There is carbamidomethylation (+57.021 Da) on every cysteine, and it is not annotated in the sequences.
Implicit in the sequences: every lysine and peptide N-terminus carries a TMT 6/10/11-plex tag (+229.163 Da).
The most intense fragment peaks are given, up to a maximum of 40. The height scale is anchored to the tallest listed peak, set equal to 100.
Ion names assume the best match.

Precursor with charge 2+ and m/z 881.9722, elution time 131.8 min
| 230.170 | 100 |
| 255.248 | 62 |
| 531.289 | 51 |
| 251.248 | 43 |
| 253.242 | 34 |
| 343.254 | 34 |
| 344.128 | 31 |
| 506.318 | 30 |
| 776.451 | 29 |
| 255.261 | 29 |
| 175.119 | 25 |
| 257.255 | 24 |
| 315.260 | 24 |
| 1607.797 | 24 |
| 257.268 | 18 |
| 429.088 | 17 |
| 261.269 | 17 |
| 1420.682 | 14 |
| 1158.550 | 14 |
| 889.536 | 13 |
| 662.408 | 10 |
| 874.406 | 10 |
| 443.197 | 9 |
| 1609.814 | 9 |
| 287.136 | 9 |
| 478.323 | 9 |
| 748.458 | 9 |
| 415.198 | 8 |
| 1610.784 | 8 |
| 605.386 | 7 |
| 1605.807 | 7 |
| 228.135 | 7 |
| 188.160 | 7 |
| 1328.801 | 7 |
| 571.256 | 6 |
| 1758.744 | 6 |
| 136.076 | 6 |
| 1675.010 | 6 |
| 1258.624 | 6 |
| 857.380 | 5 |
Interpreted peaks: 175.119 y1+, 531.289 y4+, 874.406 y7+, 1158.550 y10+, 1420.682 y12+, 343.254 b1+, 506.318 b2+, 605.386 b3+, 662.408 b4+, 776.451 b5+, 889.536 b6+, 287.136 y2-NH3+, 415.198 y3-NH3+, 857.380 y7-NH3+, 315.260 a1+, 478.323 a2+, 748.458 a5+, 344.128 int PMD, 443.197 int PMDV, 571.256 int PMDVQ, 136.076 imm Y, 230.170 tag ion
Peptide candidates:
* IYVGNLPMDVQER	very strong
Molecular formula: C75[13C]4H128N19[15N]O23S; Monoisotopic mass: 1761.9286 Da; Mass error: +0.7 ppm; Intensity explained: 58%; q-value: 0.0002; Organism: Cyprinodon variegatus; Neutral mass: 1761.930 Da; Stretches of unproven order: P7-D9, V10-E12

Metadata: The material is from Cyprinodon variegatus. Recorded for this sample: run type: fraction series; material: liver; sex: male; TMT mix: 5 ethinyl estradiol 100 ng/L pools and 5 solvent control (DMSO) pools; time: 7 days exposure. Proteins were subjected to digestion with trypsin. The mass spectrometer was LTQ Orbitrap Elite.